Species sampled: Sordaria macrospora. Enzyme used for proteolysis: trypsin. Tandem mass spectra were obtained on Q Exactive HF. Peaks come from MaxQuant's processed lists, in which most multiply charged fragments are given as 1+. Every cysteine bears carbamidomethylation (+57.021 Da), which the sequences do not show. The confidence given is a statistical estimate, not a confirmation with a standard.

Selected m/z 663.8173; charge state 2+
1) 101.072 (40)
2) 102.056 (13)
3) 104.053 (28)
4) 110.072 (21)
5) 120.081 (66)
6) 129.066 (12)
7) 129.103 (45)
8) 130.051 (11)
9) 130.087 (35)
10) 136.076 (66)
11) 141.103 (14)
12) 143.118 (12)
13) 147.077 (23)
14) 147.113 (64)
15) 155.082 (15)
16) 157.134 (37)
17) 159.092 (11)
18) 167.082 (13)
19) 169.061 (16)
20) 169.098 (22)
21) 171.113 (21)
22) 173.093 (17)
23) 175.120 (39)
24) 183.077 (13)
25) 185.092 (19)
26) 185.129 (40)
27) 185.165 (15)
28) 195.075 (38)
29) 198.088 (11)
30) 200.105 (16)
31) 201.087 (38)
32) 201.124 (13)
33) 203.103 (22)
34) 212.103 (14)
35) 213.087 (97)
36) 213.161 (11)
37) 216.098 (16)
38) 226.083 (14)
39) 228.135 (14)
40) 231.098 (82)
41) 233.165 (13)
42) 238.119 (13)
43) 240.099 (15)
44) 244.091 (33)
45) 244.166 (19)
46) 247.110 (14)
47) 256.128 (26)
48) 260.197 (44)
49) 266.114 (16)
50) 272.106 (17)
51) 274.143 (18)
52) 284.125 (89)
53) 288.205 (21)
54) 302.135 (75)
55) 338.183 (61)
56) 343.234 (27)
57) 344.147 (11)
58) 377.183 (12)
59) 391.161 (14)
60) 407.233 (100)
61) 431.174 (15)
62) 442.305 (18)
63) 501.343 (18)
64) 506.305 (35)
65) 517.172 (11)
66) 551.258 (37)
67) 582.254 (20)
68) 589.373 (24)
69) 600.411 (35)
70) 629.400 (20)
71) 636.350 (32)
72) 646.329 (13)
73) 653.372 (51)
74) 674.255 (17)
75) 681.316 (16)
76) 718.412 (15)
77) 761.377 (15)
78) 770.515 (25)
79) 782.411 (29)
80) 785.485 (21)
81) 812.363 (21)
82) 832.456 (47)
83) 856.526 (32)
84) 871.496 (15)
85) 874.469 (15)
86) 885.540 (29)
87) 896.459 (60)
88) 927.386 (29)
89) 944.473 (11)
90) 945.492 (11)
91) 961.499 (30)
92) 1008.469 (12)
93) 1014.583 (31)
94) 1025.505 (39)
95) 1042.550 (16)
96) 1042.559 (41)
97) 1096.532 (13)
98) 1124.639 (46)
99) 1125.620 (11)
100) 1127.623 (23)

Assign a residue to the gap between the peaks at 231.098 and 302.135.
The gap is 71.037, which matches alanine (A), residue mass 71.037.

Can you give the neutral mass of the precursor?
Take the m/z, subtract 1.00728, multiply what remains by 2, and you get 1325.620 Da.

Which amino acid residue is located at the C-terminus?
Residue: lysine (K).

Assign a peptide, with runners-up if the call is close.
{"(+27.99)-TTAENEFVM(+15.99)LK": 0.85, "something else": 0.15}

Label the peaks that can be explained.
a1 at 102.056, imm(M) at 104.053, imm(F) at 120.081, y1-H2O at 129.103, b1 at 130.051, y1-NH3 at 130.087, y1 at 147.113, a2 at 203.103, b2-H2O at 213.087, b2 at 231.098, y2 at 260.197, a3 at 274.143, b3-H2O at 284.125, b3 at 302.135, y3-CH4SO at 343.234, int NEF at 391.161, y3 at 407.233, b4 at 431.174, y4-CH4SO at 442.305, y4 at 506.305, y5-CH4SO at 589.373, y5-NH3 at 636.350, y5 at 653.372, b6 at 674.255, y6-CH4SO at 718.412, y6 at 782.411, y7-CH4SO at 832.456, y7 at 896.459, y8-CH4SO at 961.499, y8-NH3 at 1008.469, y8 at 1025.505, y9 at 1096.532